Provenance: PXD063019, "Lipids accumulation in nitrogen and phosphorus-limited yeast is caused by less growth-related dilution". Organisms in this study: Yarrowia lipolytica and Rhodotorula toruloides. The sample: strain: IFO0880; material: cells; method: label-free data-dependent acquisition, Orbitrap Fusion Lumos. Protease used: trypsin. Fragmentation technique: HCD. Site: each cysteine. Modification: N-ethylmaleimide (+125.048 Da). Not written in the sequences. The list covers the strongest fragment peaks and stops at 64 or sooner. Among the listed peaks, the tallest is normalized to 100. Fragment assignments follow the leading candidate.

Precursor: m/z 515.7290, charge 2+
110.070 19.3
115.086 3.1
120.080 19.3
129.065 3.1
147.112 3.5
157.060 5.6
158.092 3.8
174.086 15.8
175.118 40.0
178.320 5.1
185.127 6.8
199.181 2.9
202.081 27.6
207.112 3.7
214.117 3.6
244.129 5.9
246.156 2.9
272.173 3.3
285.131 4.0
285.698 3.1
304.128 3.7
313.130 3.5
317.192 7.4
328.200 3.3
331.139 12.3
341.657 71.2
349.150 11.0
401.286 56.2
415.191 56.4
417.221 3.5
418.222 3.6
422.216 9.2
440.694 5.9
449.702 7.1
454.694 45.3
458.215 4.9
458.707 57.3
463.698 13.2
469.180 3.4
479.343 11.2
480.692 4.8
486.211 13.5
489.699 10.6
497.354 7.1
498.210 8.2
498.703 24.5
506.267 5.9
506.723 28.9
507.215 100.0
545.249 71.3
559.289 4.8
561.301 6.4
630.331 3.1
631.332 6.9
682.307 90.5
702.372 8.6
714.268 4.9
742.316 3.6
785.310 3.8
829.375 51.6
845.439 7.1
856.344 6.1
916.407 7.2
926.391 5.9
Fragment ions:
- 175.118: y1 +R
- 246.156: y2 +A
- 317.192: y3 +A
- 545.249: y4 +C
- 682.307: y5 +H
- 341.657: y5++
- 829.375: y6 +F
- 415.191: y6++
- 916.407: y7 +S
- 458.707: y7++
- 202.081: b2 +NS
- 349.150: b3 +F
- 486.211: b4 +H
- 714.268: b5 +C
- 856.344: b7 +AA
- 158.092: y1-NH3
- 449.702: y7-H2O++
- 331.139: b3-H2O
- 469.180: b4-NH3
- 174.086: a2
- 458.215: a4
- 506.723: parent-H2O++
- 507.215: parent-NH3++
- 285.131: int FH
- 110.070: immonium H
- 120.080: immonium F
Candidates:
- NSFHCAAR, 99%
PTMs: only the fixed ones
Elemental formula: C43H63N15O13S
Theoretical neutral mass: 1029.4450 Da
Intensity explained: 70%
Bond coverage: 7 of 7
Neutral mass: 1029.443 Da
Order not shown by the fragments: none